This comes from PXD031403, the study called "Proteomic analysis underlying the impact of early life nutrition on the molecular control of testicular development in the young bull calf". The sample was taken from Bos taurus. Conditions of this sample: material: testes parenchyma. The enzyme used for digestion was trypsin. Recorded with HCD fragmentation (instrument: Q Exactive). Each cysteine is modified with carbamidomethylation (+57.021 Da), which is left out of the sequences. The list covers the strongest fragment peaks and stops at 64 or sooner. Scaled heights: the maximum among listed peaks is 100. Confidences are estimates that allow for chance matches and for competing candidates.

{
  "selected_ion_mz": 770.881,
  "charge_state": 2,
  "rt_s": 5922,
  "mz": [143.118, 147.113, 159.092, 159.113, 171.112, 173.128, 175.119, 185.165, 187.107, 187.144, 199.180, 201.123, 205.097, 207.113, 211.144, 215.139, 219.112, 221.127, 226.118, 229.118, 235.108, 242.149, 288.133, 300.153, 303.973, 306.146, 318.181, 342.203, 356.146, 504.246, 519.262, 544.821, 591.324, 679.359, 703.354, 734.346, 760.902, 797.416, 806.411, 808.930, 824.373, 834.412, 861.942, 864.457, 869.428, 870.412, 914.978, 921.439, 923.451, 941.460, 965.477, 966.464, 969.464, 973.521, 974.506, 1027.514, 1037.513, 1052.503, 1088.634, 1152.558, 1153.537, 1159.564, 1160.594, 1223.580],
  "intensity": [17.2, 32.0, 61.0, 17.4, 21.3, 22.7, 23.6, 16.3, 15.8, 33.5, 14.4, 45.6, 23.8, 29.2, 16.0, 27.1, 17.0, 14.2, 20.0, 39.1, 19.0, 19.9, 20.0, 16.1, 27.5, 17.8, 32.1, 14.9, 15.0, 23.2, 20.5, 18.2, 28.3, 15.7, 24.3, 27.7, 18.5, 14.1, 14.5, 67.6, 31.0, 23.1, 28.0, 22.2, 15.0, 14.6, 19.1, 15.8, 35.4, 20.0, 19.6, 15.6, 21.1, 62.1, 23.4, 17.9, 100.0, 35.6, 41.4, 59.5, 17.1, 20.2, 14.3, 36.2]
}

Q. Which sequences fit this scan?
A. FGIADPAEIM(ox)WFK [very high]

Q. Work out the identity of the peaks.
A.
y1: 147.113
imm(W): 159.092
b2: 205.097
int. GIA: 242.149
int. IAD: 300.153
b3: 318.181
b5: 504.246
y8^2: 519.262
y6: 869.428
y8-CH4SO: 973.521
y8: 1037.513
y10: 1223.580

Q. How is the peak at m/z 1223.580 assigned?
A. At m/z 1223.580: y10, corresponding to the last 10 residues (ADPAEIMWFK), charge 1+.

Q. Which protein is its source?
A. Peroxisomal acyl-coenzyme A oxidase 1 (ACOX1, Q3SZP5), residues 77 to 89.

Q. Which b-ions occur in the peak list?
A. b2, b3 and b5.